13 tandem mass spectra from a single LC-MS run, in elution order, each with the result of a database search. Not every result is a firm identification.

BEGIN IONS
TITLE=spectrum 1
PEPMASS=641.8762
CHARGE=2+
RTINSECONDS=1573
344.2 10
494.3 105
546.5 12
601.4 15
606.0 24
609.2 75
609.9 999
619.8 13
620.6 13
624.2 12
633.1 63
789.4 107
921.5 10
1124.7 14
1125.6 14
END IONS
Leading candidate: (+229.16)-LQM(+15.99)TSTK(+229.16) (60%)
Assignments: 601.4: b3-NH3, 633.1: precursor-H2O++, 789.4: b5-NH3

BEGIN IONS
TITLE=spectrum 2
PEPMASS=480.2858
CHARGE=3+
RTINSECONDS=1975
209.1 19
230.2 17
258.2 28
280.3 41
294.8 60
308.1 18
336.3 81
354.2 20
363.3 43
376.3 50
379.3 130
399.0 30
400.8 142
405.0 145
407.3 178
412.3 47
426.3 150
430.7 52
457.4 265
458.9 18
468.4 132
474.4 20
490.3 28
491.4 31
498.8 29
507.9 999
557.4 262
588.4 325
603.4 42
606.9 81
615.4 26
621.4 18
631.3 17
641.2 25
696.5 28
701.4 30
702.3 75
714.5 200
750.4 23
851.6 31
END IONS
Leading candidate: (+229.16)-ANISVHPDK(+229.16) (99%)
PTMs: a TMT 6/10/11-plex tag on the N-terminus and a TMT 6/10/11-plex tag on K9
Bonds covered: 5 of 8
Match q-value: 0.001
From protein: General transcription factor 3C polypeptide 5 (GTF3C5, Q9Y5Q8)
Assignments: 294.8: y3++, 354.2: y4-H2O++, 363.3: y4++, 376.3: y1, 426.3: b6++, 491.4: y2, 588.4: y3, 615.4: b4, 696.5: b5-H2O, 714.5: b5, 851.6: b6

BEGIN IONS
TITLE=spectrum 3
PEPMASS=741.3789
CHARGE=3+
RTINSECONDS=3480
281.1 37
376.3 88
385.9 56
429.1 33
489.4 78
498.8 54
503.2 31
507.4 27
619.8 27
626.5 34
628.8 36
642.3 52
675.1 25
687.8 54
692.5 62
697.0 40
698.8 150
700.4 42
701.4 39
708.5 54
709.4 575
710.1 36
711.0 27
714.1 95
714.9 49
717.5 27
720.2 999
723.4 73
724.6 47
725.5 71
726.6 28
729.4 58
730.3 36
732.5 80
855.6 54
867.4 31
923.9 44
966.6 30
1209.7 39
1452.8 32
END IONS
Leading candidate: (+229.16)-IM(+15.99)IM(+15.99)TDQDQDGSHIK(+229.16) (90%)
PTMs: a TMT 6/10/11-plex tag on the N-terminus, oxidation on M2, oxidation on M4 and a TMT 6/10/11-plex tag on K15
Bonds covered: 6 of 14
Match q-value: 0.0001
Assignments: 376.3: y1, 385.9: y5++, 489.4: y2, 507.4: y7++, 626.5: y3, 628.8: y9++, 732.5: b4-H2O, 923.9: b14++, 966.6: b6, 1209.7: b8, 1452.8: b10

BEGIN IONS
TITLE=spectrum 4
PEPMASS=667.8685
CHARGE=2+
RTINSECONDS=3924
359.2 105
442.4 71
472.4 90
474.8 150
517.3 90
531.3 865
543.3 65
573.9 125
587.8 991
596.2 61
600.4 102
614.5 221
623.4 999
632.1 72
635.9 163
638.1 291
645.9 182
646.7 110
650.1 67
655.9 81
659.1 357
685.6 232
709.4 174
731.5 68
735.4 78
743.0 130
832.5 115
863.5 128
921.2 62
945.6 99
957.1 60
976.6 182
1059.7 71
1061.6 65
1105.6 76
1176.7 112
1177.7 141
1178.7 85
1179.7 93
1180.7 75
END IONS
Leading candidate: (+229.16)-ELQMTLNTR (90%)
PTMs: a TMT 6/10/11-plex tag on the N-terminus
Bonds covered: 7 of 8
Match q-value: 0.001
From protein: Nesprin-2 (SYNE2, Q8WXH0)
Assignments: 359.2: b1, 472.4: b2, 600.4: b3, 659.1: precursor-H2O++, 731.5: b4, 735.4: y6, 832.5: b5, 863.5: y7, 945.6: b6, 976.6: y8, 1059.7: b7

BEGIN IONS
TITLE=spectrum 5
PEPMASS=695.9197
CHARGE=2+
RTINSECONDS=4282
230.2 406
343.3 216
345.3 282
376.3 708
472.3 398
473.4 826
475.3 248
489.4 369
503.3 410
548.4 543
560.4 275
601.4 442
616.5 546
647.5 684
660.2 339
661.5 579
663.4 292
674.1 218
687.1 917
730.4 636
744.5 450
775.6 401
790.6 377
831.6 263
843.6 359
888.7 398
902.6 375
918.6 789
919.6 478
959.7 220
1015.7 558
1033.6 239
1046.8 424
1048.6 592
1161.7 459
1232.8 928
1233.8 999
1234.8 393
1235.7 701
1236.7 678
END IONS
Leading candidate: (+229.16)-DSALQSALK(+229.16) (99%)
PTMs: a TMT 6/10/11-plex tag on the N-terminus and a TMT 6/10/11-plex tag on K9
Bonds covered: 8 of 8
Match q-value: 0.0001
From protein: Pentatricopeptide repeat-containing protein 1, mitochondrial (PTCD1, O75127)
Assignments: 345.3: b1, 376.3: y1, 475.3: a3, 489.4: y2, 503.3: b3, 560.4: y3, 616.5: b4, 647.5: y4, 687.1: precursor-H2O++, 744.5: b5, 775.6: y5, 831.6: b6, 888.7: y6, 902.6: b7, 959.7: y7, 1015.7: b8, 1046.8: y8

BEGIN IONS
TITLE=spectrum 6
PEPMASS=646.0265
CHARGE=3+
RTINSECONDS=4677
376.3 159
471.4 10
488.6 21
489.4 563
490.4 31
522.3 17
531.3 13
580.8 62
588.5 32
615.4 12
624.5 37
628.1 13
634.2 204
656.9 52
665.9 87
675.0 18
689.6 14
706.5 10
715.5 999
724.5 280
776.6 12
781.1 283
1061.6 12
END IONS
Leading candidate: (+229.16)-AEAENTSEVSTVLK(+229.16) (90%)
PTMs: a TMT 6/10/11-plex tag on the N-terminus and a TMT 6/10/11-plex tag on K14
Bonds covered: 6 of 13
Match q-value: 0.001
From protein: Serine/threonine-protein kinase N1 (PKN1, Q16512)
Assignments: 376.3: y1, 489.4: y2, 490.4: y2 isotope, 580.8: b9++, 588.5: y3, 624.5: b10++, 665.9: b11-H2O++, 689.6: y4, 715.5: b12-H2O++, 724.5: b12++, 776.6: y5, 781.1: b13++, 1061.6: b8

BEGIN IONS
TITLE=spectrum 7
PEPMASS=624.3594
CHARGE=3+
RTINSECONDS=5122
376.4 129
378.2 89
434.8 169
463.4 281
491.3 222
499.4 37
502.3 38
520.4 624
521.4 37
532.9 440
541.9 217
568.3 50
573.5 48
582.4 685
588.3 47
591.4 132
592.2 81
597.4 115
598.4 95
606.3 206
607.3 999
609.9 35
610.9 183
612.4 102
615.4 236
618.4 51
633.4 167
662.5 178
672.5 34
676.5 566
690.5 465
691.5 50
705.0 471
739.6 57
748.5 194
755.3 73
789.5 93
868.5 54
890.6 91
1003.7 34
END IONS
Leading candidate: (+229.16)-EDGSHILTVGIGSK(+229.16) (99%)
PTMs: a TMT 6/10/11-plex tag on the N-terminus and a TMT 6/10/11-plex tag on K14
Bonds covered: 10 of 13
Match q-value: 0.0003
From protein: DmX-like protein 1 (DMXL1, Q9Y485)
Assignments: 376.4: y1, 378.2: b5++, 434.8: b6++, 463.4: y2, 491.3: b7++, 520.4: y3, 521.4: y3 isotope, 532.9: b8-H2O++, 541.9: b8++, 582.4: b9-H2O++, 591.4: b9++, 610.9: b10-H2O++, 618.4: b4, 633.4: y4, 672.5: y5-H2O, 676.5: b11++, 690.5: y5, 691.5: y5 isotope, 705.0: b12++, 739.6: b13-H2O++, 755.3: b5, 789.5: y6, 868.5: b6, 890.6: y7, 1003.7: y8

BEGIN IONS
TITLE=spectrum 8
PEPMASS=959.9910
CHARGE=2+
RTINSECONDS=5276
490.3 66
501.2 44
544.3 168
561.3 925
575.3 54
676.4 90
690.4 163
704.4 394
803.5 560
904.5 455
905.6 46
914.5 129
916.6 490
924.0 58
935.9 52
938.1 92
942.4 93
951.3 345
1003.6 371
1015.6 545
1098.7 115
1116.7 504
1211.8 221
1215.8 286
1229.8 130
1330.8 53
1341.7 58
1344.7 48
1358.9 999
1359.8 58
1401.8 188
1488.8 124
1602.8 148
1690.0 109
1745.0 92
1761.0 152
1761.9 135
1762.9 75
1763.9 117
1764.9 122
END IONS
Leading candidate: (+229.16)-SNSGEVIVTLEPC(+57.02)ER (99%)
PTMs: a TMT 6/10/11-plex tag on the N-terminus and carbamidomethylation on C13
Bonds covered: 11 of 14
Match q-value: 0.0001
From protein: Kinesin-like protein KIF1B (KIF1B, O60333)
Assignments: 490.3: a3, 501.2: b3-NH3, 544.3: y4-NH3, 561.3: y4, 575.3: b4, 676.4: a5, 690.4: y5, 704.4: b5, 803.5: y6 or b6, 904.5: y7, 905.6: y7 isotope, 916.6: b7, 951.3: precursor-H2O++, 1003.6: y8, 1015.6: b8, 1098.7: b9-H2O or y9-H2O, 1116.7: y9, 1211.8: b10-H2O, 1215.8: y10, 1229.8: b10, 1330.8: a11, 1341.7: b11-NH3, 1344.7: y11, 1358.9: b11, 1359.8: b11 isotope, 1401.8: y12, 1488.8: y13, 1602.8: y14, 1745.0: b14

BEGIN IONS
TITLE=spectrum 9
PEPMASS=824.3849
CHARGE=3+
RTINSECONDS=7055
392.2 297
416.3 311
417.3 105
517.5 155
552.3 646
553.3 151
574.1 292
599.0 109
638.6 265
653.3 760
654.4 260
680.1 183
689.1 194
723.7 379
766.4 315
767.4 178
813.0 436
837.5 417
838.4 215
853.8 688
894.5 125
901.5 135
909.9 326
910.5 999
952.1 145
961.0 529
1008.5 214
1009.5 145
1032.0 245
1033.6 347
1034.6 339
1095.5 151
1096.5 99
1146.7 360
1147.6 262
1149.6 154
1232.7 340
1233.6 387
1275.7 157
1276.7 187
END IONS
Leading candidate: (+229.16)-TEDDFPVIETSNQLTC(+57.02)GC(+57.02)R (99%)
PTMs: a TMT 6/10/11-plex tag on the N-terminus, carbamidomethylation on C16 and carbamidomethylation on C18
Bonds covered: 11 of 18
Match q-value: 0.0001
From protein: E3 SUMO-protein ligase ZNF451 (ZNF451, Q9Y4E5)
Assignments: 392.2: y3, 517.5: b7++, 552.3: y4, 553.3: y4 isotope, 574.1: b8++, 599.0: y10++, 638.6: b9++, 653.3: y5, 654.4: y5 isotope, 680.1: b10-H2O++, 689.1: b10++, 723.7: b11-H2O++, 766.4: y6, 767.4: y6 isotope, 837.5: b5, 838.4: b5 isotope, 853.8: b13++, 894.5: y7, 909.9: b14++, 961.0: b15++, 1008.5: y8, 1009.5: y8 isotope, 1033.6: b7, 1095.5: y9, 1096.5: y9 isotope, 1146.7: b8, 1147.6: b8 isotope, 1275.7: b9

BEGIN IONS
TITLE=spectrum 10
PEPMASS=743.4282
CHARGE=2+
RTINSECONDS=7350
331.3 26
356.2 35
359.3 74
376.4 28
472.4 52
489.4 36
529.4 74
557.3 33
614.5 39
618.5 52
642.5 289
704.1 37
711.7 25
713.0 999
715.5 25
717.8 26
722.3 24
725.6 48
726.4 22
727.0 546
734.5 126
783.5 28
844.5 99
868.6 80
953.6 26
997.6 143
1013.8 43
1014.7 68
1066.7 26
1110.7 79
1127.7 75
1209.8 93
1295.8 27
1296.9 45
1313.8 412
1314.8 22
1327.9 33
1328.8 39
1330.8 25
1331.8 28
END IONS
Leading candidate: (+229.16)-QNYFNTIK(+229.16) (90%)
PTMs: a TMT 6/10/11-plex tag on the N-terminus and a TMT 6/10/11-plex tag on K8
Bonds covered: 3 of 7
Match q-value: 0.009
From protein: Alpha-1,3-mannosyl-glycoprotein 4-beta-N-acetylglucosaminyltransferase A (MGAT4A, Q9UM21)
Assignments: 359.3: y1-NH3, 376.4: y1, 489.4: y2, 618.5: b3-NH3, 734.5: precursor-H2O++, 997.6: b6, 1014.7: y6

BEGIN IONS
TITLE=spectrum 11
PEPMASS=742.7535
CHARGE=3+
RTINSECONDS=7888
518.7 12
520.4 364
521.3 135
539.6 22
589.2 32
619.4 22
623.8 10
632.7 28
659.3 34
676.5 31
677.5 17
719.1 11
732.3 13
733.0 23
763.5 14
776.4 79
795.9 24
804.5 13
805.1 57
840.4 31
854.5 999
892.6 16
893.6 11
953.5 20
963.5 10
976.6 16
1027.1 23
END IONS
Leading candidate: (+229.16)-HIVIISGAGVSAESGVPTFR (90%)
PTMs: a TMT 6/10/11-plex tag on the N-terminus
Bonds covered: 6 of 19
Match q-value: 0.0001
From protein: NAD-dependent protein deacylase sirtuin-5, mitochondrial (SIRT5, Q9NXA8)
Assignments: 520.4: y4, 521.3: y4 isotope, 539.6: b9++, 589.2: b10++, 619.4: y5, 632.7: b11++, 676.5: y6, 677.5: y6 isotope

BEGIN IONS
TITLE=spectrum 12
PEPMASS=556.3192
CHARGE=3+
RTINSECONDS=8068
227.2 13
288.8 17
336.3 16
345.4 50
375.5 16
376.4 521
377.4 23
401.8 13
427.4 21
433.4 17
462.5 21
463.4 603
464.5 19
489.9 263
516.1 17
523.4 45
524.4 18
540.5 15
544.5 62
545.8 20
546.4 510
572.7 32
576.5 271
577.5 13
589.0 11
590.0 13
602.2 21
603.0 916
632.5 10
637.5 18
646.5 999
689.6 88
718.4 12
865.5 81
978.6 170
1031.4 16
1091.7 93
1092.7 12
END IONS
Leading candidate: (+229.16)-GNSDDFILISK(+229.16) (99%)
PTMs: a TMT 6/10/11-plex tag on the N-terminus and a TMT 6/10/11-plex tag on K11
Bonds covered: 5 of 10
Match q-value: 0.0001
From protein: TBC1 domain family member 5 (TBC1D5, Q92609)
Assignments: 345.4: y4++, 376.4: y1, 377.4: y1 isotope, 463.4: y2, 464.5: y2 isotope, 489.9: b7++, 546.4: b8++, 576.5: y3, 577.5: y3 isotope, 603.0: b9++, 646.5: b10++, 689.6: y4, 865.5: b6, 978.6: b7, 1091.7: b8, 1092.7: b8 isotope

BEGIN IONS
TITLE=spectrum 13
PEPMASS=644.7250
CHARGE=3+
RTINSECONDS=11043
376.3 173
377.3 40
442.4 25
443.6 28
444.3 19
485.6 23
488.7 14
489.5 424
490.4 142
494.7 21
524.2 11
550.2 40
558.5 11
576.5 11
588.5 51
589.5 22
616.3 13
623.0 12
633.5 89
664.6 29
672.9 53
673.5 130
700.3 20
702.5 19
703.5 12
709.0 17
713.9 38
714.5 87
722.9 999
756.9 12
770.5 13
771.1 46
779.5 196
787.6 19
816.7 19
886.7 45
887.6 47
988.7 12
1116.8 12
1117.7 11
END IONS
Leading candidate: (+229.16)-VIPTFVTENNVIK(+229.16) (99%)
PTMs: a TMT 6/10/11-plex tag on the N-terminus and a TMT 6/10/11-plex tag on K13
Bonds covered: 8 of 12
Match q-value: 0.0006
From protein: Centriolar coiled-coil protein of 110 kDa (CCP110, O43303)
Assignments: 376.3: y1, 377.3: y1 isotope, 442.4: b2, 485.6: b7-H2O++, 489.5: y2, 490.4: y2 isotope, 494.7: b7++, 588.5: y3, 589.5: y3 isotope, 672.9: b10++, 722.9: b11++, 787.6: b5, 886.7: b6, 1116.8: b8

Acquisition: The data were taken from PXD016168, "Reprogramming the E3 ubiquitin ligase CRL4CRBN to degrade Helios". organism=Homo sapiens. Sample details: run type: fraction series; strain: Jurkat; material: cells; health: T-cell acute lymphoblastic leukemia cell line; time: 4 hours; tmt channels: vehicle (DMSO) x3, ALV1 1 µM, ALV2 1 µM; fraction: 12. Cleaved with trypsin. Data were collected with CID fragmentation on Orbitrap Fusion Lumos. MS2 resolution: low (0.5 m/z tolerance).